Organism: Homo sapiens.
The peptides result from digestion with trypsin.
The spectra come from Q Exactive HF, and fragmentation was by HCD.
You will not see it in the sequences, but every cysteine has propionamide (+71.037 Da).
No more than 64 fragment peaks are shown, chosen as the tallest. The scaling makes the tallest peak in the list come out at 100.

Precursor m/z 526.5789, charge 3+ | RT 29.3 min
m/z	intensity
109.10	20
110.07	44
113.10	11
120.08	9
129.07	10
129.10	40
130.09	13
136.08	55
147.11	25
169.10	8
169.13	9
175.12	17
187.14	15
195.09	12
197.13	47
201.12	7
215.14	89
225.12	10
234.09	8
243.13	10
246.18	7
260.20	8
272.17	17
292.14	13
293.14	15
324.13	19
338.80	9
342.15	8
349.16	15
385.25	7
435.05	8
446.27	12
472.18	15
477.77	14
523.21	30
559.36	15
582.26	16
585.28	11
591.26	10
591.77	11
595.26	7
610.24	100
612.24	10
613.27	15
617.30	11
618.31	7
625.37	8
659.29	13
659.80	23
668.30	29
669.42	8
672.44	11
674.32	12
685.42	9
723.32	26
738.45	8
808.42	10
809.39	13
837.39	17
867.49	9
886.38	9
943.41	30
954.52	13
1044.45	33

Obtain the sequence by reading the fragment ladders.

The precursor has m/z 526.5789 and charge 3+, which gives a neutral mass of 1576.715 Da.

Take water plus a proton (19.018) as the start and read the y series from the C-terminus:
y1 175.12: +156.10 = R
y2 349.16: +174.04 = C(+71.04)
y3 523.21: +174.05 = C(+71.04)
y4 610.24: +87.03 = S
y5 723.32: +113.08 = L/I
y6 886.38: +163.06 = Y
y7 943.41: +57.03 = G
y8 1044.45: +101.04 = T
Subtracting the last y ion from MH+: 533.27 = a stretch that the mass alone does not identify

Combined: (533.27 Da)TGYLSCCR. These steps give only the mass of each gap. L = Leu or Ile.

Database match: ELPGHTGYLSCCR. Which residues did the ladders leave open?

- ELPGH: calculated 533.260, observed 533.27
Total: 1576.713 Da calculated, 1576.715 Da from the precursor.

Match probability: 99%
Assigned peaks: y1 at 175.12; y2 at 349.16; y3 at 523.21; y4 at 610.24; y5 at 723.32; y6 at 886.38; y7 at 943.41; y8 at 1044.45; y9++ at 591.26; y11++ at 668.30; b2 at 243.13; y9-H2O++ at 582.26; y11-H2O++ at 659.29; y11-NH3++ at 659.80; b2-H2O at 225.12; b6-H2O at 617.30; b7-H2O at 674.32; b8-H2O at 837.39; a2 at 215.14; internal GH at 195.09; internal LS at 201.12; internal PGH at 292.14; internal PGHTGY at 613.27; H immonium at 110.07; Y immonium at 136.08; y9++ 13C at 591.77